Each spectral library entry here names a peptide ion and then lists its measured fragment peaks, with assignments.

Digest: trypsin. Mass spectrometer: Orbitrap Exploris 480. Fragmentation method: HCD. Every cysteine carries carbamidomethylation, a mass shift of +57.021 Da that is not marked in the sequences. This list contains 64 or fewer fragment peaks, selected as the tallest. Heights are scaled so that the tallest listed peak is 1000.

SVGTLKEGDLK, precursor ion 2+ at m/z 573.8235
[101.071,28]
[102.055,224] (imm(E))
[110.071,106]
[129.102,247] (y1-H2O)
[130.087,58] (y1-NH3)
[147.113,162] (y1)
[159.113,508] (a2)
[175.119,70]
[187.108,155] (b2)
[217.082,40]
[241.082,33]
[242.186,51] (y2-H2O)
[244.130,31] (b3)
[245.076,29]
[260.197,356] (y2)
[272.172,93]
[327.167,27] (b4-H2O)
[345.178,41] (b4)
[387.182,32]
[430.194,37] (internal KEGD)
[432.248,35] (y4)
[452.264,27] (y8++)
[468.533,35]
[471.769,45] (y9-H2O++)
[480.772,203] (y9++)
[530.310,43] (y10++)
[540.819,139]
[541.319,1000]
[543.280,45] (y5-H2O)
[561.288,65] (y5)
[564.283,47]
[564.816,114] (prec-H2O++)
[567.963,44]
[568.292,28]
[576.802,29]
[577.047,47]
[577.297,29]
[609.064,32]
[609.314,32]
[613.649,68]
[613.986,74]
[614.320,39]
[637.819,34]
[639.642,26]
[644.790,26]
[663.354,31]
[670.090,34]
[670.333,39]
[689.385,101] (y6)
[697.841,30]
[701.348,77]
[702.103,28]
[702.338,69]
[702.589,38]
[715.396,26] (b7)
[802.475,88] (y7)
[803.469,29]
[814.440,34]
[869.434,25] (b9-H2O)
[887.448,285] (b9)
[903.516,37] (y8)
[942.523,46] (y9-H2O)
[960.538,419] (y9)
[1000.532,42] (b10)
How sure: confident

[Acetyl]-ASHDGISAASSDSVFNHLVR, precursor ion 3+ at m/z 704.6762
[101.071,336]
[102.055,324]
[110.071,385] (imm(H))
[120.081,589] (imm(F))
[129.103,972]
[133.044,138]
[136.076,348]
[147.113,260]
[159.092,274]
[175.119,298] (y1)
[187.144,1000]
[189.087,195]
[201.124,141]
[215.139,488]
[216.099,144]
[217.079,159]
[226.119,132]
[233.133,261]
[242.151,148]
[331.125,312]
[338.146,133] (b3)
[374.122,201]
[393.227,152] (y6++)
[474.170,175]
[475.170,325]
[572.322,227]
[583.273,142]
[597.297,129]
[646.373,309]
[647.364,130]
[686.223,383]
[693.334,130] (y13-NH3++)
[695.356,174]
[696.361,204]
[698.346,252]
[699.010,401] (prec-NH3+++)
[699.664,222]
[699.878,341]
[700.129,231]
[701.851,136] (y13++)
[702.023,177]
[735.369,199]
[740.881,141]
[775.409,153]
[778.382,228]
[781.345,177] (b8)
[785.439,510] (y6)
[852.389,301] (b9)
[878.945,136] (y17-H2O++)
[882.455,148]
[884.502,148] (y7)
[887.935,152] (y17++)
[890.441,172]
[900.458,180]
[971.545,185] (y8)
[1019.488,138]
[1081.567,164]
[1086.567,160] (y9)
[1106.519,169]
[1148.608,149]
[1168.601,191]
[1173.611,139] (y10)
[1193.552,718]
[1260.645,178] (y11)
How sure: confident

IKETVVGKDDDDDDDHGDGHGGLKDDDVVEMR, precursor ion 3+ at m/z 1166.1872
[128.949,89]
[128.986,67]
[129.102,196]
[129.579,275]
[129.617,502]
[129.653,392]
[129.690,206]
[175.120,112] (y1)
[242.186,86] (b2)
[306.159,231] (y2)
[571.345,188] (b5)
[633.339,163] (y5)
[670.415,266] (b6)
[748.366,155] (y6)
[764.365,746] (y14++)
[821.878,89] (y15++)
[850.391,172] (y16++)
[855.530,100] (b8)
[863.398,129] (y7)
[918.919,685] (y17++)
[970.557,95] (b9)
[976.435,243] (y18++)
[977.419,105]
[985.417,241] (b18++)
[1033.949,212] (y19++)
[1042.780,92] (y29+++)
[1080.125,81]
[1082.470,104] (b20++)
[1082.952,125] (y20-NH3++)
[1085.527,80]
[1085.804,121]
[1086.134,276]
[1091.466,200] (y20++)
[1091.954,228]
[1128.489,96] (y31+++)
[1148.970,158] (y21++)
[1154.180,106]
[1157.570,286]
[1158.540,82]
[1160.185,1000] (prec-H2O+++)
[1200.615,103] (b11)
[1206.487,163] (y22++)
[1260.562,68]
[1264.016,136] (y23++)
[1264.496,166]
[1315.619,96]
[1317.609,112]
[1318.084,103]
[1321.533,170] (y24++)
[1322.004,184]
[1322.476,131]
[1333.647,124] (y12)
[1385.564,73] (y25++)
[1414.080,405] (y26++)
[1430.670,85] (b13)
[1432.619,124] (b27++)
[1454.609,74] (y27-H2O++)
[1463.613,272] (y27++)
[1527.718,201] (y14)
[1545.683,105] (b14)
[1596.192,76] (b30++)
[1660.734,225] (b15)
[1662.701,75]
[1969.839,122] (b18)
How sure: confident